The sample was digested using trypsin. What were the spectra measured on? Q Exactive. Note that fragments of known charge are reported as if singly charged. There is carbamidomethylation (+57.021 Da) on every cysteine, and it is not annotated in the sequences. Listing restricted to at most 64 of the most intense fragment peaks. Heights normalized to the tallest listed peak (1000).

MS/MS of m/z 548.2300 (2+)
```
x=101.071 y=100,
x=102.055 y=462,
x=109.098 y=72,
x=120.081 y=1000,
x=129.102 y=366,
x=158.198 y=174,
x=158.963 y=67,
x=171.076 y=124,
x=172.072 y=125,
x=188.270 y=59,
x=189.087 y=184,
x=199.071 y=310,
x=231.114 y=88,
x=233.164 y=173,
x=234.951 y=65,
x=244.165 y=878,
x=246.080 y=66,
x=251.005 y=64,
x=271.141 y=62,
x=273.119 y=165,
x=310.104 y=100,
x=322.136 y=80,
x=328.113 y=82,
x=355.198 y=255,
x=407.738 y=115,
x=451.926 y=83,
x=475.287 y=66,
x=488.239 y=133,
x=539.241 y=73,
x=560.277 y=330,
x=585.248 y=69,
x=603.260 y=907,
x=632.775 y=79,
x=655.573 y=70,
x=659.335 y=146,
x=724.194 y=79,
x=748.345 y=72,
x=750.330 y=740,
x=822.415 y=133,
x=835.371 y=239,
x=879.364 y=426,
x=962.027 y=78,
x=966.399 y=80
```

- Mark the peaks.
  244.165 → y2 +PK
488.239 → y4 +DE
603.260 → y5 +D
750.330 → y6 +F
879.364 → y7 +E
966.399 → y8 +S
129.102 → y1-H2O
355.198 → y3-H2O
585.248 → y5-H2O
199.071 → b2-H2O
328.113 → b3-H2O
102.055 → a1
189.087 → a2
120.081 → imm F

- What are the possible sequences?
  ESEFDDEPK
ID confidence: very high